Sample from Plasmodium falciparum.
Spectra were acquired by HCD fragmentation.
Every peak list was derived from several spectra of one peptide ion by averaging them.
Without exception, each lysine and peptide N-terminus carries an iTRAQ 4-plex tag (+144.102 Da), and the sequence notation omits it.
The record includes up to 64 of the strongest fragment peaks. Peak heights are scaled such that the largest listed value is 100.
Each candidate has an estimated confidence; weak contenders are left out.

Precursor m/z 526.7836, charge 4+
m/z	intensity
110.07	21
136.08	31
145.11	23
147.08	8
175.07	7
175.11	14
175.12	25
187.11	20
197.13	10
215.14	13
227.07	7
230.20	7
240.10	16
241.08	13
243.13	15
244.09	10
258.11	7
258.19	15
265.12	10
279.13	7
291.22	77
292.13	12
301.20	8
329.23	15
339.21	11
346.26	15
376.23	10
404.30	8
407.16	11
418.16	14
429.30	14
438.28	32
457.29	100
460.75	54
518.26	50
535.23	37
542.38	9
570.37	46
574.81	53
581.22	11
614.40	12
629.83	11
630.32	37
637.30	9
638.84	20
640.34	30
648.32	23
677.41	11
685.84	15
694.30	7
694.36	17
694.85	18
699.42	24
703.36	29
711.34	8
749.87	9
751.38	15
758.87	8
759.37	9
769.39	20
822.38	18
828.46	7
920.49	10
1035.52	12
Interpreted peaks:
cleaved tag: 145.11
y1: 175.12
LE-CO internal: 215.14
a1: 230.20
EQ-H2O internal: 240.10
LE internal: 243.13
NE internal: 244.09
EQ internal: 258.11
b1: 258.19
b2: 329.23
y4 2+: 339.21
a3: 429.30
b3: 457.29
y6 2+: 460.75
y7 2+: 518.26
a4: 542.38
b4: 570.37
y8 2+: 574.81
y9-H2O 2+: 629.83
y9-NH3 2+: 630.32
y9 2+: 638.84
y4: 677.41
y10-H2O 2+: 694.36
y10-H2O 2+ iso1: 694.85
b5: 699.42
y10 2+: 703.36
y11-H2O 2+: 758.87
y11-NH3 2+: 759.37
b6: 828.46
y6: 920.49
y7: 1035.52
Top hit: IAQLEEQLDNETKER, probability 99%
Calculated mass: 2103.1051 Da | Matched intensity: 56%